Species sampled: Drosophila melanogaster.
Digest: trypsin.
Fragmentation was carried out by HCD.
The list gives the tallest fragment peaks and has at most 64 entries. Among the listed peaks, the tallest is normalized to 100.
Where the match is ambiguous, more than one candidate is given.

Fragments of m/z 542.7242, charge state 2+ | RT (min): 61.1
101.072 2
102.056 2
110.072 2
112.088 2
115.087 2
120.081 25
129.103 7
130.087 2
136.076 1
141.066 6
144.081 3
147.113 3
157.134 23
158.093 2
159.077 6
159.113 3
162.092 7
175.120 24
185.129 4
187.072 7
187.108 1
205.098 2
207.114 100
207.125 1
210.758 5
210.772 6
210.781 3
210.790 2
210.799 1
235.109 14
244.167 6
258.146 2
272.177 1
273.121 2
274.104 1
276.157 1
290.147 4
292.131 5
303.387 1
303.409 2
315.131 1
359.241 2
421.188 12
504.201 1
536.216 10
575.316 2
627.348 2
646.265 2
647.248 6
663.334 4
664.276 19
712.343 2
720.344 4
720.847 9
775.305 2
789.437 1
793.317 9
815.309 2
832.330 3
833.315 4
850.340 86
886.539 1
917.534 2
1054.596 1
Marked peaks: 175.120: y1 | 290.147: y2 | 421.188: y3 | 536.216: y4 | 664.276: y5 | 793.317: y6 | 850.340: y7 | 235.109: b2 | 292.131: b3 | 158.093: y1-NH3 | 273.121: y2-NH3 | 646.265: y5-H2O | 647.248: y5-NH3 | 775.305: y6-H2O | 832.330: y7-H2O | 833.315: y7-NH3 | 207.114: a2 | 159.077: int. GE-CO | 187.072: int. GE | 205.098: int. FG | 315.131: int. GEQ | 101.072: immonium Q | 102.056: immonium E | 112.088: immonium R-NH3 | 120.081: immonium F
Candidate peptides:
1. SFGEQDMDR 0.99
Modified residues: none | Chemical formula: C43H65N13O18S | Calculated monoisotopic mass: 1083.4291 Da | Precursor error: +4.4 ppm | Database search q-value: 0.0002 | Taxon: Drosophila melanogaster | Observed mass: 1083.434 Da | Specificity: one end was not made by the enzyme | Order not shown by the fragments: S1-F2